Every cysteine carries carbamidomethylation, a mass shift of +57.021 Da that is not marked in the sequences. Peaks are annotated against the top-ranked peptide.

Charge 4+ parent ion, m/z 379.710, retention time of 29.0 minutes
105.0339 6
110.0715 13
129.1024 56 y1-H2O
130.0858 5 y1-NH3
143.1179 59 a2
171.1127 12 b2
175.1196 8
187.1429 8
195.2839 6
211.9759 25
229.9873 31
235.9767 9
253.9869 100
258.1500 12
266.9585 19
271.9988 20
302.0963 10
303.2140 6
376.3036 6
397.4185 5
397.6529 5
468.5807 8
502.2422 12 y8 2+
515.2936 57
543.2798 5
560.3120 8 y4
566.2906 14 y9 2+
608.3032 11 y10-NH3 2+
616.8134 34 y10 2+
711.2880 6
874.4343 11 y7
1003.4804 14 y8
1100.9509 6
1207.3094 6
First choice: LGITKENAEQREK
Chance of being right: 99%
PTMs: none | Molecular formula: C63H110N20O23 | Matched intensity: 38% | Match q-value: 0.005 | Neutral mass: 1514.811 Da | Residues whose order the peaks leave open: L1-G2, N7-E9, Q10-K13

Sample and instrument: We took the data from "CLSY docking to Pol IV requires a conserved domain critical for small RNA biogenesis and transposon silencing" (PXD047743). The sample was obtained from Arabidopsis thaliana. Experimental condition: material: flowers, immunoprecipitated. Enzyme: trypsin. The mass spectrometer was Q Exactive.